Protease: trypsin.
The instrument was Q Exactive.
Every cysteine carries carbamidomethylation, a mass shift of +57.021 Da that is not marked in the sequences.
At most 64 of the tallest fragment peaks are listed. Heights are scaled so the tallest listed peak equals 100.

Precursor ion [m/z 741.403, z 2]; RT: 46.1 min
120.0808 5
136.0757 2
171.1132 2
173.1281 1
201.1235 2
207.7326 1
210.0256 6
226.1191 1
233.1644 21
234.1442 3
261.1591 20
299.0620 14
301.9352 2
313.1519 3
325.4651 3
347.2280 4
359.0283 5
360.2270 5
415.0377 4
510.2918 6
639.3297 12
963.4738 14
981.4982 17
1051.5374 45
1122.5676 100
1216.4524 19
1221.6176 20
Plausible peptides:
- FLVAAQNVEYLSK, confident
Modified residues: none | Calculated mass: 1480.7926 Da | Share of listed intensity explained: 72% | Backbone bonds with an ion: 7 of 12 | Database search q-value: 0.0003 | Precursor neutral mass: 1480.791 Da | Order taken from the database: F1-L2, A5-V8, S12-K13
Annotation: imm F at 120.08 | imm Y at 136.08 | int. VA at 171.11 | int. LS-CO at 173.13 | int. LS at 201.12 | a2 at 233.16 | y2 at 234.14 | b2 at 261.16 | y3 at 347.23 | b3 at 360.23 | y4 at 510.29 | y5 at 639.33 | y8-NH3 at 963.47 | y9 at 1051.54 | y10 at 1122.57